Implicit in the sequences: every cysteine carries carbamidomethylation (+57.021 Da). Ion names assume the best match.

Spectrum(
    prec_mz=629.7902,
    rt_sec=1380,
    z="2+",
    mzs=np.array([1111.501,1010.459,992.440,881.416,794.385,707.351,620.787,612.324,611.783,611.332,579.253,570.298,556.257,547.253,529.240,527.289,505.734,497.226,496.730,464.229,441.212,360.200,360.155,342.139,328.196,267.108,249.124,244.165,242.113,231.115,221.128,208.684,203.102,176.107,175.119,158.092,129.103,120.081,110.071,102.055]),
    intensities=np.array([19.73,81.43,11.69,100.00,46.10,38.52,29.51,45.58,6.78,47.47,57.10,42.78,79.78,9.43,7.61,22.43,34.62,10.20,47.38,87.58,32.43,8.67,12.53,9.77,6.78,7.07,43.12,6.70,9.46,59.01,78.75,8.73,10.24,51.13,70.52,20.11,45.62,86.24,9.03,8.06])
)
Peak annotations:
  175.119 y1
  464.229 y4
  579.253 y5
  707.351 y6
  794.385 y7
  881.416 y8
  441.212 y8^2
  1010.459 y9
  505.734 y9^2
  1111.501 y10
  556.257 y10^2
  249.124 b2
  158.092 y1-17
  992.440 y9-18
  496.730 y9-18^2
  547.253 y10-18^2
  231.115 b2-18
  360.155 b3-18
  221.128 a2
  620.787 parent-18^2
  102.055 Imm-E
  120.081 Imm-F
Likeliest peptide: FTESSKDGMTR
Confidence in the match: firm
Modifications: none
Share of listed intensity explained: 75%
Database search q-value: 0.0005
Source protein: Dimethylaniline monooxygenase [N-oxide-forming] 4 (FMO4, P31512)
Residues: 43-53
Taxon: Homo sapiens
Stretches of unproven order: G8-T10

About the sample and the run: Source organism: Homo sapiens. Recorded for this sample: run type: fraction series; material: kidney cortex biopsy, pooled; fraction: gel slice 12. Digestion was done with trypsin. The peptides were measured on Q Exactive HF.